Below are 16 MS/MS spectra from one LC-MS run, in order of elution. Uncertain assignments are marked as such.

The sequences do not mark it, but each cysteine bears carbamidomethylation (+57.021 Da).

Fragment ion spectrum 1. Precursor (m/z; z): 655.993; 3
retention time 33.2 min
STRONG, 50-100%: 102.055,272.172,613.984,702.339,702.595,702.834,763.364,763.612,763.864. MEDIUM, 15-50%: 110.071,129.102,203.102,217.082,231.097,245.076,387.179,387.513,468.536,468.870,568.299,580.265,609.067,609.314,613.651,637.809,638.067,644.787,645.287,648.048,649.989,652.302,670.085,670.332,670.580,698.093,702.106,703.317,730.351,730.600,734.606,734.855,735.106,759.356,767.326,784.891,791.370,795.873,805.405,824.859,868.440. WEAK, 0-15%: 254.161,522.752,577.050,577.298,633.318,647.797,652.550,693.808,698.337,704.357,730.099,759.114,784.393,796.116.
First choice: TEETKEKVSETAEATANK
Est. probability: 60%
Alternative assignments: something else - 40%
Ion assignments: 102.055 [imm E] | 231.097 [b2+] | 203.102 [a2+] | 129.102 [y1-H2O+] | 868.440 [y16++] | 649.989 [p-H2O+++] | 805.405 [y8+] | 704.357 [y7+] | 633.318 [y6+]

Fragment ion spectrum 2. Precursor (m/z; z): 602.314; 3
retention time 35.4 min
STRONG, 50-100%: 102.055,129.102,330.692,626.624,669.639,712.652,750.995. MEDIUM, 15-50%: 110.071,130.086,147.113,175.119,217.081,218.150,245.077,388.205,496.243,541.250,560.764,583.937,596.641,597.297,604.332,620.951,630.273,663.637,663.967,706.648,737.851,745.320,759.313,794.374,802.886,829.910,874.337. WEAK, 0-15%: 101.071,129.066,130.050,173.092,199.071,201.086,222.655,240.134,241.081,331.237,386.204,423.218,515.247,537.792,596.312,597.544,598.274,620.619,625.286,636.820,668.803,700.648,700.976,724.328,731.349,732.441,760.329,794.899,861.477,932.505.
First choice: AREMKDAAAEKASDIAK
Est. probability: 99%
Alternative assignments: none
Ion assignments: 102.055 [imm E] | 129.102 [y1-H2O+] | 147.113 [y1+] | 737.851 [b14++] | 829.910 [b16++] | 130.086 [y1-NH3+] | 596.641 [p-NH3+++] | 604.332 [y6+] | 218.150 [y2+] | 731.349 [b6+] | 537.792 [y11++] | 861.477 [y8+] | 636.820 [b12++] | 596.312 [p-H2O+++] | 331.237 [y3+] | 932.505 [y9+]
Likely interfering peptide: KQEEDEDEEQQRESEESEDSELRR (5+), giving 175.119 [y1+] | 386.204 [b3+] | 515.247 [b4+] | 630.273 [b5+] | 759.313 [b6+] | 874.337 [b7+]

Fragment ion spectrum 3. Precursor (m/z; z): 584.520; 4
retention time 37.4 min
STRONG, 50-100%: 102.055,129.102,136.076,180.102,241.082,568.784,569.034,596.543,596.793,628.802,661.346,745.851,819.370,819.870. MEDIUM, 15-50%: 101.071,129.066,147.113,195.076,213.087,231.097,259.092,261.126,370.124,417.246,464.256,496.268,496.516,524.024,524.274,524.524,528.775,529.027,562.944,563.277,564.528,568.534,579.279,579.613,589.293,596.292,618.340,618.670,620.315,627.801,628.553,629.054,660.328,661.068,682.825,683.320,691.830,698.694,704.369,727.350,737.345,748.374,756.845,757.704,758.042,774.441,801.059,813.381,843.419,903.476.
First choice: TKDYASDTAQTSKDYAGDAAQK
Est. probability: 90%
Alternative assignments: none
Ion assignments: 129.102 [y1-H2O+] | 136.076 [imm Y] | 589.293 [y6+] | 683.320 [y13-NH3++] | 627.801 [y12++] | 691.830 [y13++] | 579.279 [b5+] | 101.071 [imm Q] | 660.328 [y7+] | 147.113 [y1+] | 756.845 [b14++] | 417.246 [y4+] | 682.825 [y13-H2O++] | 727.350 [y14++]

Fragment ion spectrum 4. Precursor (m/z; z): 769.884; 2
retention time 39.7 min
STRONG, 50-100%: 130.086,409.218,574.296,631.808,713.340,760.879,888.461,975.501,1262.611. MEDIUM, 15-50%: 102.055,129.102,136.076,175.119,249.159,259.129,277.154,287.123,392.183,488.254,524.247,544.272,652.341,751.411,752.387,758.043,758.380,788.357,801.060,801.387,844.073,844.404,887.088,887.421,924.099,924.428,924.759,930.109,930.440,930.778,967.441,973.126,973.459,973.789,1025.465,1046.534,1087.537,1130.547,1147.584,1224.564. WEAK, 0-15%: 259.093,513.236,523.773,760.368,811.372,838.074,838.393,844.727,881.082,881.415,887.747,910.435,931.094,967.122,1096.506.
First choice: IYDTASHVKDYAR
Est. probability: 99%
Alternative assignments: none
Ion assignments: 713.340 [y12++] | 975.501 [y8+] | 574.296 [y10++] | 409.218 [y3+] | 631.808 [y11++] | 760.879 [p-H2O++] | 1262.611 [y11+] | 888.461 [y7+] | 887.421 [b8+] | 175.119 [y1+] | 652.341 [y5+] | 249.159 [a2+] | 136.076 [imm Y] | 751.411 [y6+] | 1130.547 [b10+] | 1046.534 [y9+] | 524.247 [y4+] | 392.183 [b3+] | 1147.584 [y10+] | 277.154 [b2+] | 488.254 [y8++] | 788.357 [b7+] | 523.773 [y9++]

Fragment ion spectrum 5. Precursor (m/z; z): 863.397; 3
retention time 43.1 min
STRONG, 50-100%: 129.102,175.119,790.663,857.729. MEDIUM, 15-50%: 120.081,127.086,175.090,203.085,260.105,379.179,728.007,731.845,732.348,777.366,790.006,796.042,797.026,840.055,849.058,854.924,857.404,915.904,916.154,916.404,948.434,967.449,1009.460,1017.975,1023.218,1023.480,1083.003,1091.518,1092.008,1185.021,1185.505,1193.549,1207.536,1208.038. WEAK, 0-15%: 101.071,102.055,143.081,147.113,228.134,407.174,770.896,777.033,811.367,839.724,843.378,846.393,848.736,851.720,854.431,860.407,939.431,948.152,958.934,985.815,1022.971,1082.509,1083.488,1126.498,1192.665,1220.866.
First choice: AMGFFTGGNKDQTREEEEETRR
Est. probability: 90%
Alternative assignments: none
Ion assignments: 857.729 [p-NH3+++] | 175.119 [y1+] | 1017.975 [y17++] | 1208.038 [b21++ M+1] | 796.042 [y20+++] | 1091.518 [y18++] | 967.449 [y16++] | 732.348 [y11++ M+1] | 731.845 [y11++] | 175.090 [a2+] | 260.105 [b3+] | 1193.549 [y20++] | 1207.536 [b21++] | 948.434 [y7+] | 379.179 [a4+] | 120.081 [imm F] | 777.366 [y19+++ M+1] | 203.085 [b2+] | 1083.003 [y18-NH3++] | 1009.460 [y17-NH3++] | 1126.498 [b11+] | 407.174 [b4+] | 102.055 [imm E] | 958.934 [y16-NH3++] | 101.071 [imm Q] | 777.033 [y19+++] | 1082.509 [y18-H2O++]

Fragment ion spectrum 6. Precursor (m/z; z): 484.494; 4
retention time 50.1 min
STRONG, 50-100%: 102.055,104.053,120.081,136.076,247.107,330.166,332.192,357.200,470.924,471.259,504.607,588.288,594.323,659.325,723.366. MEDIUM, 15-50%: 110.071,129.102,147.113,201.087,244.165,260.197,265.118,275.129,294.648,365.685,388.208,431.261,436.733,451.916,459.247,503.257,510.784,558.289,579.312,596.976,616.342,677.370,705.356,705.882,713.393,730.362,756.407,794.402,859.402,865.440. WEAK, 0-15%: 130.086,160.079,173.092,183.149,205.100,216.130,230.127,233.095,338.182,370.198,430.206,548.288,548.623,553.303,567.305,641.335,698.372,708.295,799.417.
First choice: EYMTGPVHGIHPLANGGGK
Est. probability: 99%
Alternative assignments: none
Ion assignments: 136.076 [imm Y] | 104.053 [imm M] | 357.200 [y8++] | 504.607 [y16+++] | 471.259 [y15+++ M+1] | 470.924 [y15+++] | 102.055 [a1+] | 579.312 [y12++] | 129.102 [y1-H2O+] | 713.393 [y8+] | 265.118 [a2+] | 451.916 [y14+++] | 110.071 [imm H] | 147.113 [y1+] | 705.882 [y15++] | 503.257 [y6+] | 756.407 [y16++] | 677.370 [y14++] | 510.784 [y11++] | 616.342 [y7+] | 548.623 [y17+++ M+1] | 130.086 [y1-NH3+] | 548.288 [y17+++]
Likely interfering peptide: HHLAEAAEYVGQK (3+), giving 332.192 [y3+] | 388.208 [b3+] | 431.261 [y4+] | 459.247 [b4+] | 588.288 [b5+] | 594.323 [y5+] | 659.325 [b6+] | 723.366 [y6+] | 730.362 [b7+] | 794.402 [y7+] | 859.402 [b8+] | 865.440 [y8+]

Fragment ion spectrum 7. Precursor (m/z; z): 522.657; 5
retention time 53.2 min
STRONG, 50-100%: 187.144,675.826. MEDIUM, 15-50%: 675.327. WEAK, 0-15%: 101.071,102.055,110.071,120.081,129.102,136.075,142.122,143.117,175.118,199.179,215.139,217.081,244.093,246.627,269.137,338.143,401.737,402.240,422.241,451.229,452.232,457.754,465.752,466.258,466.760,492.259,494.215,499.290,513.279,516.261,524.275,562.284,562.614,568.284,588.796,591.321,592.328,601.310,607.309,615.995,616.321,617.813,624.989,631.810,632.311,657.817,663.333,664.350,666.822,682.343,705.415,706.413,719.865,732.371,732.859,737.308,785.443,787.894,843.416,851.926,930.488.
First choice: SKDYAGDAVQNIKDYANDAAHKSK
Est. probability: 90%
Alternative assignments: none
Ion assignments: 129.102 [y1-H2O+] | 101.071 [imm Q] | 601.310 [y16+++] | 136.075 [imm Y] | 110.071 [imm H] | 568.284 [y15+++] | 624.989 [y17+++] | 787.894 [y14++] | 631.810 [b12++] | 843.416 [y15-NH3++] | 682.343 [y19+++] | 851.926 [y15++] | 499.290 [y4+] | 494.215 [b4+] | 737.308 [b7+] | 663.333 [y18+++]

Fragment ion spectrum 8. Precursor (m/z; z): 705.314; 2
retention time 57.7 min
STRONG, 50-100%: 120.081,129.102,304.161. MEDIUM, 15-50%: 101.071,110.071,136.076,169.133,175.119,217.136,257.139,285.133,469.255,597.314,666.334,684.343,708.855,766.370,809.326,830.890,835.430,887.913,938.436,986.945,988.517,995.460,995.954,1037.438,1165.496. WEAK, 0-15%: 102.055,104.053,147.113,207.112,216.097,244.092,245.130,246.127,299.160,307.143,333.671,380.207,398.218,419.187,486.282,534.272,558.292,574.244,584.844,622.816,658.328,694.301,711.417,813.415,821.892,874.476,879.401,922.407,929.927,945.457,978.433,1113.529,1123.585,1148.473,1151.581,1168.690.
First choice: LMQDIDCGGLCK
Est. probability: 90%
Alternative assignments: none
Ion assignments: 129.102 [y1-H2O+] | 217.136 [a2+] | 101.071 [imm Q] | 1037.438 [y9+] | 809.326 [y7+] | 1165.496 [y10+] | 1148.473 [y10-NH3+] | 922.407 [y8+] | 694.301 [y6+] | 574.244 [y10-H2O++] | 147.113 [y1+] | 245.130 [b2+] | 307.143 [y2+] | 534.272 [y5+] | 104.053 [imm M]
Likely interfering peptide: HFLAQSFNTNEDTAEKLRSPDDER (4+), giving 175.119 [y1+] | 285.133 [b2+] | 304.161 [y2+] | 398.218 [b3+] | 419.187 [y3+] | 469.255 [b4+] | 597.314 [b5+] | 684.343 [b6+] | 945.457 [b8+]

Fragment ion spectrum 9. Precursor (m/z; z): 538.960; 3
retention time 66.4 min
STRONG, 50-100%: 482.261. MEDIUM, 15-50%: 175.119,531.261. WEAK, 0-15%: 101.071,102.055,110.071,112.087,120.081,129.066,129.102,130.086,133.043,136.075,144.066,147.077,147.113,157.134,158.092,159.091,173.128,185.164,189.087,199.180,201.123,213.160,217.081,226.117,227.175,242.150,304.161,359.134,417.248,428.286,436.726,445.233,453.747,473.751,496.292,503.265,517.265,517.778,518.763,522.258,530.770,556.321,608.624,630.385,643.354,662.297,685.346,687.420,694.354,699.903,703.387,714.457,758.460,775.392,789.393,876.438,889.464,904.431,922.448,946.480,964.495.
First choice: TQNVVACQAVANIVK
Est. probability: 60%
Alternative assignments: something else - 40%
Ion assignments: 129.102 [y1-H2O+] | 147.113 [y1+] | 101.071 [imm Q] | 133.043 [imm C(cam)] | 130.086 [y1-NH3+] | 714.457 [y7+]

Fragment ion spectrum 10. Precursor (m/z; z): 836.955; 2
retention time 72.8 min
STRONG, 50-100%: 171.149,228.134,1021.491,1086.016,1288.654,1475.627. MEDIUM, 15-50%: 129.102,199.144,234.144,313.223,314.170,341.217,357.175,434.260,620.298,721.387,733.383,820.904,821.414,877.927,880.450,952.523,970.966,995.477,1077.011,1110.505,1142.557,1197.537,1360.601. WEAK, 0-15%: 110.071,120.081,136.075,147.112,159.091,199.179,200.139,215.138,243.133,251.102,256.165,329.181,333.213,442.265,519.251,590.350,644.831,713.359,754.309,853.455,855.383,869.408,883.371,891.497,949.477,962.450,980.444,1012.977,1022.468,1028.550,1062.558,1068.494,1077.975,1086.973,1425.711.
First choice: AALLEFHAVPVYQSK
Est. probability: 90%
Alternative assignments: none
Ion assignments: 234.144 [y2+] | 721.387 [y6+] | 129.102 [y1-H2O+] | 952.523 [b9+] | 136.075 [imm Y] | 110.071 [imm H] | 147.112 [y1+] | 256.165 [b3+] | 853.455 [b8+] | 120.081 [imm F] | 1028.550 [y9+] | 891.497 [y8+]

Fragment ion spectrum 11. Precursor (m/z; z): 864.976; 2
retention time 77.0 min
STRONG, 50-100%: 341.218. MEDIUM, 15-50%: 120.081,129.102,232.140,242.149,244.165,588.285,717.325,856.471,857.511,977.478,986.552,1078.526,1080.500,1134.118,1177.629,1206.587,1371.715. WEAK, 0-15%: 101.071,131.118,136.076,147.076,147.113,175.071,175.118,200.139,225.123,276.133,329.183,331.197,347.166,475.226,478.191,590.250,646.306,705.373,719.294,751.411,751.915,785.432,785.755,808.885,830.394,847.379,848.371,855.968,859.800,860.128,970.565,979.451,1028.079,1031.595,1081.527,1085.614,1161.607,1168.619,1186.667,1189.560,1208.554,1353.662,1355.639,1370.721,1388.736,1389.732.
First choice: QVKNNNPFSFLVPPK
Est. probability: 90%
Alternative assignments: none
Ion assignments: 341.218 [y3+] | 244.165 [y2+] | 129.102 [y1-H2O+] | 120.081 [imm F] | 1371.715 [b12-NH3+] | 855.968 [p-H2O++] | 1389.732 [b12+ M+1] | 1388.736 [b12+] | 1370.721 [b12-H2O+] | 200.139 [a2+] | 101.071 [a1+] | 1031.595 [y9+] | 751.915 [y13++ M+1] | 751.411 [y13++] | 147.113 [y1+]
Likely interfering peptide: LQSPDDERKQIVTVEGGLSVISPK (3+), giving 242.149 [b2+] | 329.183 [b3+] | 331.197 [y3+] | 857.511 [y9+] | 986.552 [y10+] | 1085.614 [y11+] | 1186.667 [y12+]

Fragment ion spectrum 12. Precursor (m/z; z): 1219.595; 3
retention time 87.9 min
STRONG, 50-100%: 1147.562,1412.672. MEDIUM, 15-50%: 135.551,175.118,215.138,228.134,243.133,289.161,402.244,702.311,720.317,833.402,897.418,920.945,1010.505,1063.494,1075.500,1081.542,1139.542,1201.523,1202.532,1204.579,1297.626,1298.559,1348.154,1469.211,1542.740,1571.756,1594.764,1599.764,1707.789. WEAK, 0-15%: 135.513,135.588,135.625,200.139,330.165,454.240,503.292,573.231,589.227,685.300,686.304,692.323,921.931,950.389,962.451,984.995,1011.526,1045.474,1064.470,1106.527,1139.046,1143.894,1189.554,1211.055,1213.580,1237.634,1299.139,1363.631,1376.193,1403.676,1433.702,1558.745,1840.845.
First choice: NILEASYDTKFEEINKVLFGREEGQQQGEER
Est. probability: 60%
Alternative assignments: something else - 40%
Ion assignments: 175.118 [y1+] | 228.134 [b2+] | 200.139 [a2+] | 1376.193 [y23++] | 1558.745 [y26++] | 1433.702 [y24++] | 1143.894 [y29+++]

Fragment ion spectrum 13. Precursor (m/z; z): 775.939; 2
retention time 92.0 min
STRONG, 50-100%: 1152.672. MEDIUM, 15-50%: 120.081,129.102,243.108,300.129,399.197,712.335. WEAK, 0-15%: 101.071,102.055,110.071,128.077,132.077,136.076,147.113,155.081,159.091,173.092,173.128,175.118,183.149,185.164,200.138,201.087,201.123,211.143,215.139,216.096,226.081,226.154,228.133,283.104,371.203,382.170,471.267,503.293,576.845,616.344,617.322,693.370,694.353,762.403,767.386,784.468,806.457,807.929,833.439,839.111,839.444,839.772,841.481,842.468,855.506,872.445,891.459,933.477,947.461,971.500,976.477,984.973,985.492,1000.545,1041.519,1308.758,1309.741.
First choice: NQGVPSLASLLPGAAR
Est. probability: 90%
Alternative assignments: none
Ion assignments: 1152.672 [y12+] | 300.129 [b3+] | 243.108 [b2+] | 399.197 [b4+] | 371.203 [a4+] | 471.267 [y5+] | 1308.758 [y14+] | 101.071 [imm Q] | 173.128 [SL-CO internal] | 183.149 [LP-CO internal] | 855.506 [y9+] | 784.468 [y8+] | 283.104 [b3-NH3+] | 201.123 [SL internal] | 175.118 [y1+] | 226.081 [b2-NH3+] | 576.845 [y12++] | 211.143 [LP internal] | 155.081 [PG internal] | 382.170 [b4-NH3+]

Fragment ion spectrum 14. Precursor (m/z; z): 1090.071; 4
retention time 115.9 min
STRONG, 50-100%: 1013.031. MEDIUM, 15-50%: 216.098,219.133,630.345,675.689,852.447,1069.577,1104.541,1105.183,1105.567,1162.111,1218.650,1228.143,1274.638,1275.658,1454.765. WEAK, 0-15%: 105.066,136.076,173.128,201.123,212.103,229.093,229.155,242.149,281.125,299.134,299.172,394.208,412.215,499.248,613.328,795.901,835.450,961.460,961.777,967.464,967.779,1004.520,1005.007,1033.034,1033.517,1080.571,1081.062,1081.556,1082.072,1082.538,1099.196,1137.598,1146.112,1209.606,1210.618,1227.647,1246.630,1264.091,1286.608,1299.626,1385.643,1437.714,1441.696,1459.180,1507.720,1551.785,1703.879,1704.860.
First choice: NNDPSLQGNRLGPVQLPYTLLYPSSEEGLTFRGIPNSISI
Est. probability: 90%
Alternative assignments: none
Ion assignments: 630.345 [y6+] | 219.133 [y2+] | 1228.143 [b22++ M+1] | 1218.650 [b22-H2O++] | 1275.658 [b35+++] | 852.447 [b16++] | 1081.556 [y20-H2O++] | 1146.112 [b21++] | 299.134 [PNS internal] | 1227.647 [b22++] | 136.076 [imm Y] | 1081.062 [b20-NH3++] | 1703.879 [b16+] | 281.125 [PNS-H2O internal] | 1137.598 [b21-NH3++] | 795.901 [b15++] | 1210.618 [b11+ M+1] | 299.172 [LQG internal] | 201.123 [y2-H2O+] | 1080.571 [b20-H2O++] | 1209.606 [b11+] | 229.093 [b2+] | 1033.034 [b19++] | 499.248 [PNSIS internal]

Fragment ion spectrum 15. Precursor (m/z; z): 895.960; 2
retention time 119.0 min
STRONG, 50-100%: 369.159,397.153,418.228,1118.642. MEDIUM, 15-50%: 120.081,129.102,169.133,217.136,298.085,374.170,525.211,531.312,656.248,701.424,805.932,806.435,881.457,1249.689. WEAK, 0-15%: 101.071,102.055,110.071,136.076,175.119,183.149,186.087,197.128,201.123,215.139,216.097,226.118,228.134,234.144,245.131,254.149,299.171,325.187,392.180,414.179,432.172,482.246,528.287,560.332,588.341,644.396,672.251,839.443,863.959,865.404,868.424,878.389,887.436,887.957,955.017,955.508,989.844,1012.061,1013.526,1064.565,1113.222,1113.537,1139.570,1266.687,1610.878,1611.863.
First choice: CGPVQMPYTLLLPSSK
Est. probability: 90%
Alternative assignments: none
Ion assignments: 1118.642 [y10+] | 418.228 [y4+] | 525.211 [b5-NH3+] | 656.248 [b6-NH3+] | 129.102 [y1-H2O+] | 1249.689 [y11+] | 531.312 [y5+] | 701.424 [PYTLLL internal] | 588.341 [PYTLL internal] | 414.179 [b4+] | 325.187 [PVQ internal] | 101.071 [imm Q] | 136.076 [imm Y] | 644.396 [y6+] | 254.149 [GPV internal] | 234.144 [y2+]

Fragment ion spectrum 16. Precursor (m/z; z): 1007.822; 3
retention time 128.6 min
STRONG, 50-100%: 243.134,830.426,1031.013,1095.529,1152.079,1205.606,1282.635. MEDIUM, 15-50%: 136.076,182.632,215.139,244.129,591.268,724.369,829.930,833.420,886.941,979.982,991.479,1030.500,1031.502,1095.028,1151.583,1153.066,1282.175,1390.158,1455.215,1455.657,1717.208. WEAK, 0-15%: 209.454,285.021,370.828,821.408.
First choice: IESEGGFIETWNPNNKPFQCAGVALSR
Est. probability: 90%
Alternative assignments: none
Ion assignments: 1095.529 [b19++ M+1] | 830.426 [y15++ M+1] | 243.134 [b2+] | 1152.079 [y20++ M+1] | 1205.606 [y11+] | 829.930 [y15++] | 1095.028 [b19++] | 1390.158 [y25++] | 215.139 [a2+] | 886.941 [y16++] | 1030.500 [y18++] | 979.982 [y17++] | 1151.583 [y20++] | 724.369 [y13++] | 833.420 [b8+] | 821.408 [y15-NH3++]

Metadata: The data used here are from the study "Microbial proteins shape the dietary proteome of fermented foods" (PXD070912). The sample: material: tempeh; extract: SDS lysate, S-Trap tryptic peptides. The protease used was trypsin. The spectra come from Orbitrap Exploris 480, and fragmentation was by HCD.